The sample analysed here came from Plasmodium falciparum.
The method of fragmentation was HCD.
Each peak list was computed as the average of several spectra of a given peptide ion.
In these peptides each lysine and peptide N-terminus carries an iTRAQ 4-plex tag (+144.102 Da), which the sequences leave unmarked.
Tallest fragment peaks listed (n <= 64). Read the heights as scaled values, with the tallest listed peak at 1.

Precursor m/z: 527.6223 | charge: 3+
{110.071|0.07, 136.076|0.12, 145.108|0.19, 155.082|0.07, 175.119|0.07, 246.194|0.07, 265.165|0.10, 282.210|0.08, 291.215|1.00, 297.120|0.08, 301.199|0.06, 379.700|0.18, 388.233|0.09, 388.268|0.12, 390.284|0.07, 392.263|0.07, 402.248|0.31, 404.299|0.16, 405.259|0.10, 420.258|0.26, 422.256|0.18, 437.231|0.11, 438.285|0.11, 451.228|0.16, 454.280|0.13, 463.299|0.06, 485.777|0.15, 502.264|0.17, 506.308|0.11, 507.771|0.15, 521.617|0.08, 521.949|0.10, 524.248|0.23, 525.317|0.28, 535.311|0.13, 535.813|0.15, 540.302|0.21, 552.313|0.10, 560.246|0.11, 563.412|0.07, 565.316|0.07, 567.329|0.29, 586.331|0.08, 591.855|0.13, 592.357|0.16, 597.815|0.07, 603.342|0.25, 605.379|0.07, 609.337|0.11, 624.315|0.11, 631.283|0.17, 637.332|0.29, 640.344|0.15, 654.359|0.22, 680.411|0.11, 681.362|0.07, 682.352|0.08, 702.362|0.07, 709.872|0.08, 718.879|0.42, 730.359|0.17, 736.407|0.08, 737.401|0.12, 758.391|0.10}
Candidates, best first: {"ELDRNELFEK": "99%"}
Modifications: only the fixed ones
Formula: C64[13C]6H113N17[15N]2O22
Residues whose order the peaks leave open: R4-E6
Matched peaks: 145.108 whole tag | 291.215 y1 | 402.248 y2-18 | 420.258 y2 | 451.228 b6^2+ | 502.264 b3 | 507.771 b7^2+ | 521.617 precursor-18^3+ | 521.949 precursor-17^3+ | 540.302 y7^2+ | 567.329 y3 | 597.815 y8^2+ | 654.359 y9^2+ | 680.411 y4